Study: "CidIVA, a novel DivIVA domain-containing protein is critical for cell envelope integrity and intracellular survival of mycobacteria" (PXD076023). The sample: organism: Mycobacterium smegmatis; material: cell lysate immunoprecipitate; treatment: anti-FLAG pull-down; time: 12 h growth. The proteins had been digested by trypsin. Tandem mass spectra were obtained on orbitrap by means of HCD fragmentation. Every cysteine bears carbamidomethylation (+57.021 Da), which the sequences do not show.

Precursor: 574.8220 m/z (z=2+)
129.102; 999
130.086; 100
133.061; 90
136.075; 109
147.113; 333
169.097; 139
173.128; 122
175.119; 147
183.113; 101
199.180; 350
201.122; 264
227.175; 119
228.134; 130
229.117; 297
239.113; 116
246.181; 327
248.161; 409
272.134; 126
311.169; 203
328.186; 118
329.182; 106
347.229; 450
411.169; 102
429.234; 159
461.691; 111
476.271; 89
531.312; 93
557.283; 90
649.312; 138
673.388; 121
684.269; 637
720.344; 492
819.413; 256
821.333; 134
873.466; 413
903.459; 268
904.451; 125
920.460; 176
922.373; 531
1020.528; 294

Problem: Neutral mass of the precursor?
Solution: From (m/z − 1.00728) × 2 we get 1147.629 Da.

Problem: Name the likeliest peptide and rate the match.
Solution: KFAEAAGIDVK
How sure: 99%
Next best: none found

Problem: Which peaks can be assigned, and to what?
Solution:
- 129.10: y1-H2O
- 873.47: y9
- 147.11: y1
- 246.18: y2
- 1020.53: y10
- 903.46: b9
- 673.39: y7
- 328.19: IDV internal
- 130.09: y1-NH3
- 531.31: y5

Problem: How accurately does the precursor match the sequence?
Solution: The mass error is +5.0 ppm, as the calculated m/z is 574.8191.